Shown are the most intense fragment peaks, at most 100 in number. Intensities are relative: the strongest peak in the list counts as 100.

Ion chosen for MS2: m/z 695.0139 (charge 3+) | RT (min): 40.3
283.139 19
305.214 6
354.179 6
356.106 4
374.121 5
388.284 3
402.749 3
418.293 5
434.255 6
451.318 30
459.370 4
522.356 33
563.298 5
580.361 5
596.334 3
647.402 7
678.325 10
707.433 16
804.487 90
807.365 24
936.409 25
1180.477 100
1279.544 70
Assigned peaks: 283.139 PGQ internal | 305.214 tag ion | 354.179 PGQA internal | 356.106 EDE-H2O internal | 374.121 EDE internal | 402.749 y5 2+ | 434.255 b1 | 451.318 y1 | 522.356 y2 | 563.298 b2 | 678.325 b3 | 707.433 y4 | 804.487 y5 | 807.365 b4 | 936.409 b5 | 1180.477 b7 | 1279.544 b8
Shortlist: {"(tmtpro)-EEDEEEDVPGQAK(tmtpro)": 0.99}
Mass error: -2.5 ppm; Cleavages seen: 10 of 12; Protein match: Calreticulin (CALR, P27797); Protein positions: 402-414; Protein's organism: Homo sapiens; Observed mass: 2082.020 Da

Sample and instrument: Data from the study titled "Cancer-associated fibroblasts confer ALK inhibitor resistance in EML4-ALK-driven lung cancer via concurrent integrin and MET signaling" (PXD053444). The sample was obtained from Homo sapiens. The study asks how cancer-associated fibroblasts make EML4-ALK-driven non-small cell lung cancer cells resistant to ALK kinase inhibitors. Cell-type-specific labelling with amino acid precursors (CTAP) was combined with TMTpro 16-plex expression proteomics to compare cancer cells in monoculture and in coculture with fibroblasts, treated with vehicle (DMSO) or an ALK inhibitor, with 4 replicates each. All runs here are high-pH fractions of one multiplexed pool. Experimental condition: run type: fraction series; extract: whole proteome (no phospho-enrichment); tmt channels: vehicle (DMSO) or ALK inhibitor (AL1), monoculture or coculture with fibroblasts, 4 replicates each; fraction: 19. Cleavage enzyme: trypsin. Tandem mass spectra were obtained on Q Exactive.